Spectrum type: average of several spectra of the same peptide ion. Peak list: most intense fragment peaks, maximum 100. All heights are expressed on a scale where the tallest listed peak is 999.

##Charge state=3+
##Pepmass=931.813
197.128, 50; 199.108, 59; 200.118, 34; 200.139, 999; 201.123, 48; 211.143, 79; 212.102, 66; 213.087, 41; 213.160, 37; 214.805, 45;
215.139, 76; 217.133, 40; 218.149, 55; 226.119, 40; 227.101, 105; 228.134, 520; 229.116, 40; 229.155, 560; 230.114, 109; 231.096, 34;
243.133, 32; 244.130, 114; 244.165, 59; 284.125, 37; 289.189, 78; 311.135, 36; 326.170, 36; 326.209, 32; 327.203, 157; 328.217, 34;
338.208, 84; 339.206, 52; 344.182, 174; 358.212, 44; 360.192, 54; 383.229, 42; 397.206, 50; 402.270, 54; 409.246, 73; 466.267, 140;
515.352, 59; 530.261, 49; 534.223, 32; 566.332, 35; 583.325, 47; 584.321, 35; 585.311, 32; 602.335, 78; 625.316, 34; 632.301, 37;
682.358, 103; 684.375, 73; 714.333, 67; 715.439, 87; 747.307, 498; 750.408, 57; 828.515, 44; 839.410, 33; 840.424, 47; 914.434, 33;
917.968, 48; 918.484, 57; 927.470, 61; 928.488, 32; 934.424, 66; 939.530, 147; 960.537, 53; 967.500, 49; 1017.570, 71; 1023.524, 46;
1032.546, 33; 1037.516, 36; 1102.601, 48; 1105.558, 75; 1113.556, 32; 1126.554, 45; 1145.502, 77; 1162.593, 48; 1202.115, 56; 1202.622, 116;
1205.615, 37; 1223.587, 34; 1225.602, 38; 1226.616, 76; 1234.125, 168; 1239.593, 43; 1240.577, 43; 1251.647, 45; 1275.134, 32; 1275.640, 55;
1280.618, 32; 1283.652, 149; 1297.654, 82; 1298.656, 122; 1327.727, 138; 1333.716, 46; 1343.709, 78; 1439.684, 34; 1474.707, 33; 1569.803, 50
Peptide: NIVGSLM[Oxidation]EVGAHNQPESWIAELLAAK, 0.99
PTMs: oxidation on M7
Formula: C123H197N33O39S
Calculated monoisotopic mass: 2792.4167 Da
Explained intensity: 43%
Cleavages seen: 14 of 25
Species: Escherichia coli
Order taken from the database: N1-I2, S5-L6, M7-E8, G10-H12, N13-Q14, P15-W18, A20-E21, A25-K26
Annotated peaks: 200.139 a2 | 201.123 y2-NH3 | 218.149 y2 | 226.119 internal VGS-H2O | 228.134 b2 | 244.130 internal VGS | 289.189 y3 | 327.203 b3 | 358.212 y7 2+ | 402.270 y4 | 515.352 y5 | 566.332 b6-H2O | 584.321 b6 | 714.333 b7-NH3 | 715.439 y7 | 828.515 y8 | 917.968 y17 2+ | 918.484 y17 2+ isotope | 967.500 y18 2+ | 1023.524 y19-NH3 2+ | 1105.558 y20 2+ | 1202.115 y23-CH4SO 2+ | 1202.622 y23-CH4SO 2+ isotope | 1205.615 y22 2+ | 1225.602 y23-NH3 2+ | 1234.125 y23 2+ | 1251.647 y24-CH4SO 2+ | 1275.134 y24-NH3 2+ | 1275.640 y24-NH3 2+ isotope | 1283.652 y24 2+ | 1327.727 y12 | 1569.803 y14

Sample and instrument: Organism(s): Escherichia coli. Fragmented by HCD.